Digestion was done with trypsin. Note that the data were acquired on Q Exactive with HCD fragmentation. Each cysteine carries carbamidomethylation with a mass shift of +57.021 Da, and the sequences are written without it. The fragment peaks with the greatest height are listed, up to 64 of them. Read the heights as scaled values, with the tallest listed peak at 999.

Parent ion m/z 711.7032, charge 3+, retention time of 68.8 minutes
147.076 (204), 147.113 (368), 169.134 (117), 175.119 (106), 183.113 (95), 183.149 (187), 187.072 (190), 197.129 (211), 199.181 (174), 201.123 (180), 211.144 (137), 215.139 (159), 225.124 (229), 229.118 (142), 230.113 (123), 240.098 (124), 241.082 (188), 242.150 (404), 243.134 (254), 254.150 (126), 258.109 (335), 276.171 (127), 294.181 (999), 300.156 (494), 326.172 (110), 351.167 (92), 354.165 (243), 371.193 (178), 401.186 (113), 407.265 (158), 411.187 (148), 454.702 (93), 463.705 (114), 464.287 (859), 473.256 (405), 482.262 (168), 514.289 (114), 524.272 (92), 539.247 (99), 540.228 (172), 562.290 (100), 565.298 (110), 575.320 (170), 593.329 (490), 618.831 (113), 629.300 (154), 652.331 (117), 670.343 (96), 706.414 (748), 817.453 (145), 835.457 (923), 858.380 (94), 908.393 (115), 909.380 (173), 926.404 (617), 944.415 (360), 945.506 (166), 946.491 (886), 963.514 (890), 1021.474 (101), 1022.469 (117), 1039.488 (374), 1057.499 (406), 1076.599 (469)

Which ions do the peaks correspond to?
147.113  y1 +K
294.181  y2 +F
407.265  y3 +L
464.287  y4 +G
593.329  y5 +E
706.414  y6 +L
835.457  y7 +E
963.514  y8 +Q
1076.599  y9 +I
229.118  b2 +LD
482.262  b5 +GPV
629.300  b6 +M(ox)
944.415  b10
1057.499  b11 +I
276.171  y2-H2O
575.320  y5-H2O
817.453  y7-H2O
945.506  y8-H2O
946.491  y8-NH3
473.256  y8-H2O^2
565.298  b6-CH4SO
926.404  b10-H2O
1039.488  b11-H2O
201.123  a2
169.134  internal-PV-CO
187.072  internal-EG
197.129  internal-PV
215.139  internal-EL-CO
225.124  internal-EL-H2O
230.113  internal-QE-CO
240.098  internal-QE-H2O
242.150  internal-IQ
243.134  internal-EL
254.150  internal-GPV
258.109  internal-QE
300.156  internal-LEG
371.193  internal-IQE
401.186  internal-GPVM(ox)

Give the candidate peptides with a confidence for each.
LDGPVM(ox)GNGSIIQELEGLFK - 0.99

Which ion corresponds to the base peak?
You are looking at y2 at m/z 294.181, which corresponds to the last 2 residues (FK), charge 1+.